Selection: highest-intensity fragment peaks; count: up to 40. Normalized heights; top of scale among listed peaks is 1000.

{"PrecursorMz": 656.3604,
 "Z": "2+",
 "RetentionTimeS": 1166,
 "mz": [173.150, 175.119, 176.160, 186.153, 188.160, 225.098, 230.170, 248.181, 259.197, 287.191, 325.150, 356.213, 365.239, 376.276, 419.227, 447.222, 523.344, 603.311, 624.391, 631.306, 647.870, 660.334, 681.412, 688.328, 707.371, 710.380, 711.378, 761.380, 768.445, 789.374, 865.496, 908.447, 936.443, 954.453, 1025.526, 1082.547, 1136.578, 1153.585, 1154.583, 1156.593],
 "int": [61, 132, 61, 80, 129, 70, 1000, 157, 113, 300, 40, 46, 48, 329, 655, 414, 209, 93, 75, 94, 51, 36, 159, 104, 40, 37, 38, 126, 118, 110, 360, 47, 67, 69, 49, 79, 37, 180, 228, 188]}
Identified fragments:
| m/z | ion |
|---|---|
| 230.170 | intact tag |
| 259.197 | a1 |
| 287.191 | b1 |
| 376.276 | y1 |
| 419.227 | a2 |
| 447.222 | b2 |
| 523.344 | y2 |
| 603.311 | a4 |
| 624.391 | y3 |
| 631.306 | b4 |
| 660.334 | a5 |
| 681.412 | y4 |
| 688.328 | b5 |
| 761.380 | a6 |
| 768.445 | y5 |
| 789.374 | b6 |
| 865.496 | y6 |
| 908.447 | a7 |
| 936.443 | b7 |
| 1025.526 | y7 |
Peptide: (+229.16)-GC(+57.02)PSGTFK(+229.16) (confident)
Elemental formula: C52[13C]8H96N12[15N]2O16S; Calculated monoisotopic mass: 1310.7059 Da; Mass error: +0.3 ppm; Share of listed intensity explained: 72%; Measured neutral mass: 1310.706 Da

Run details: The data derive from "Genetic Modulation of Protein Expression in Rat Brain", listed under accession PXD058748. Biological source: Rattus norvegicus. Sample details: material: whole brain. Proteolysis: trypsin. Instrument: Orbitrap Fusion; fragmentation: HCD.